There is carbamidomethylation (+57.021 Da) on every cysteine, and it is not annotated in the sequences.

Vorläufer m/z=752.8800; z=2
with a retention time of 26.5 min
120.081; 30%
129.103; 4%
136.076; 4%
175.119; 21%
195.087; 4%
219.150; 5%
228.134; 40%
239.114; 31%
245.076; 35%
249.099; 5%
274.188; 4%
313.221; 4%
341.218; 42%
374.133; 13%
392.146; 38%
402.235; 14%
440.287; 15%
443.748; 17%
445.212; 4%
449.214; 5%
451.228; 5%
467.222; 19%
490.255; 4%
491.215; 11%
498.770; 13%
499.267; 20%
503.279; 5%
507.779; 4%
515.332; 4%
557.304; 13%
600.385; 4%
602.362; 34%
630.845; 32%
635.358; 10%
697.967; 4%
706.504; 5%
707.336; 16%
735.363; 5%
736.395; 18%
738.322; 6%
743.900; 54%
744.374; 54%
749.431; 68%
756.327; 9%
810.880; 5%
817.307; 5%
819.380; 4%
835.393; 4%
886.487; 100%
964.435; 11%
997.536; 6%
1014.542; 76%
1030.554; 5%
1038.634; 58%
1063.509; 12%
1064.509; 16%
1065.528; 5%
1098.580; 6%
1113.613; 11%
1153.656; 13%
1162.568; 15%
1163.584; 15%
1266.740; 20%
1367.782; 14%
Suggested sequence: Q(deam)DFVQHFSQIVR (confident)
Chemical formula: C68H101N19O20 | Cleavages seen: 9 of 11 | From protein: Farnesyl pyrophosphate synthase (FDPS, P14324) | Protein positions: 81-92 | Species: Homo sapiens | Residues whose order the peaks leave open: Q1-D2, Q9-I10
Peaks accounted for: y1 at 175.119; y2 at 274.188; y4 at 515.332; y5 at 602.362; y6 at 749.431; y7 at 886.487; y7^2 at 443.748; y8 at 1014.542; y8^2 at 507.779; y9 at 1113.613; y9^2 at 557.304; y10^2 at 630.845; b2 at 245.076; b3 at 392.146; b4 at 491.215; b6 at 756.327; y8-NH3 at 997.536; y8-H2O^2 at 498.770; y8-NH3^2 at 499.267; b3-H2O at 374.133; b6-H2O at 738.322; precursor-NH3^2 at 744.374; int(VQ) at 228.134; int(QIV) at 341.218; F immonium at 120.081

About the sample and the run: The sample derives from Homo sapiens. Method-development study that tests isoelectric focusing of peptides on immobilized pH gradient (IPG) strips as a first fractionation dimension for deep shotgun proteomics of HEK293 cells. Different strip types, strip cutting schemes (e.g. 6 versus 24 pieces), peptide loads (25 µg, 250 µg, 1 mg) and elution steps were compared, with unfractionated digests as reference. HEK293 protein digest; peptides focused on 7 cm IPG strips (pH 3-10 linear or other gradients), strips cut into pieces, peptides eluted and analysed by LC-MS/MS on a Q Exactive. The sample: run type: fraction series; strain: HEK293; material: cells; fraction: 11. Digestion was done with trypsin. The fragmentation method was HCD.